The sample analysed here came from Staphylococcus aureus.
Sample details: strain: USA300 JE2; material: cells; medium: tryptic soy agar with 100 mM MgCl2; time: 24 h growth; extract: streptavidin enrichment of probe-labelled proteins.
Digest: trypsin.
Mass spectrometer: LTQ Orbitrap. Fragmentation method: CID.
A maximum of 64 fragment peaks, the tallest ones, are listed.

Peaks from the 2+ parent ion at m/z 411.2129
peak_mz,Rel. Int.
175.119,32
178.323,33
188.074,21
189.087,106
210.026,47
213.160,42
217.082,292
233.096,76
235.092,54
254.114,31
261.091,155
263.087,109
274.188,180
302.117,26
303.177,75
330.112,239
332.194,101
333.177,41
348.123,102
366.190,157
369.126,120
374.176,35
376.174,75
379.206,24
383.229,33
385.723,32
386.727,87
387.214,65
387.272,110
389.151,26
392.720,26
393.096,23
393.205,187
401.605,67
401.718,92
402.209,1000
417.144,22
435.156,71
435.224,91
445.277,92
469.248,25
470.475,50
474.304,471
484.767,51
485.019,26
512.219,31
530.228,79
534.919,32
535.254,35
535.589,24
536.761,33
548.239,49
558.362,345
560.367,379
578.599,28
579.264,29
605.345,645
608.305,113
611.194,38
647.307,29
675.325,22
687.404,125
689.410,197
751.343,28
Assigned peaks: 175.119 [y1 +R], 274.188 [y2 +V], 387.272 [y3 +I], 474.304 [y4 +S], 605.345 [y5 +M], 303.177 [y5++], 217.082 [b2 +DT], 348.123 [b3 +M], 435.156 [b4 +S], 548.239 [b5 +I], 647.307 [b6 +V], 330.112 [b3-H2O], 417.144 [b4-H2O], 530.228 [b5-H2O], 189.087 [a2], 402.209 [precursor-H2O++], 213.160 [internal IV], 233.096 [internal TM]
Peptide candidates: {"DTMSIVR": "98%"}
Chemical formula: C33H60N10O12S
Mass error: -0.1 ppm
Share of listed intensity explained: 51%
Cleavages seen: 5 of 6
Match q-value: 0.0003
Species: Staphylococcus aureus
Precursor neutral mass: 820.411 Da